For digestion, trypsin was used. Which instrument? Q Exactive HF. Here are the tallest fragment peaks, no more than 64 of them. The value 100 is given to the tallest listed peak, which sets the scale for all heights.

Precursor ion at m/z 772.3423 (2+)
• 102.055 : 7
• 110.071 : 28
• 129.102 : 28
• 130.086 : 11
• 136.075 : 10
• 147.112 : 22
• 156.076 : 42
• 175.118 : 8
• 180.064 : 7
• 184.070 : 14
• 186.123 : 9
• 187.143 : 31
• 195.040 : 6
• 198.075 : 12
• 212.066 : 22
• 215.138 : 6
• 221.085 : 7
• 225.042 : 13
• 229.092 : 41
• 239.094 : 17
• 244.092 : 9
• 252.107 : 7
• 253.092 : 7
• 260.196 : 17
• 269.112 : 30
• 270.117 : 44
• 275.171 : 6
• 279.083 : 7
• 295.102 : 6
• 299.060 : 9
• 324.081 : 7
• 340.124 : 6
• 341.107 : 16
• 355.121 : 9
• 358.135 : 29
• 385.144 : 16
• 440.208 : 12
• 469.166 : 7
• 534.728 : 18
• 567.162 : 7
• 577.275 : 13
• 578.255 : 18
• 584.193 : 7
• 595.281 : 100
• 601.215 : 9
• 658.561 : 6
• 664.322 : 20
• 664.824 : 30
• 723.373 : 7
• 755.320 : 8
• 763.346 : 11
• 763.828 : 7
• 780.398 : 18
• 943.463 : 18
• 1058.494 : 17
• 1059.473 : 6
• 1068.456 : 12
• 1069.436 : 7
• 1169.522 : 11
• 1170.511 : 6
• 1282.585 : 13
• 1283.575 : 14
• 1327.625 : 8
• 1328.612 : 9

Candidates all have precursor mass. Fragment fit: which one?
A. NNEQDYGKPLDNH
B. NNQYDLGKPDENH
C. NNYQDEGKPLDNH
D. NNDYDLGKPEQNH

A fits best. b and y ions that find a matching peak: 11 for A, 3 for B, 7 for C and 3 for D.

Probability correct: 99%
Assigned peaks: imm(E) = 102.055 | imm(H) = 110.071 | imm(Y) = 136.075 | y1 = 156.076 | GK internal = 186.123 | b2-NH3 = 212.066 | b2 = 229.092 | NE internal = 244.092 | y2-H2O = 252.107 | y2-NH3 = 253.092 | y2 = 270.117 | b3-H2O = 340.124 | b3-NH3 = 341.107 | b3 = 358.135 | y3 = 385.144 | b4-NH3 = 469.166 | y5-H2O = 577.275 | y5-NH3 = 578.255 | b5-NH3 = 584.193 | y5 = 595.281 | b5 = 601.215 | y6 = 723.373 | precursor-H2O++ = 763.346 | precursor-NH3++ = 763.828 | y7 = 780.398 | y8 = 943.463 | y9 = 1058.494 | y10-NH3 = 1169.522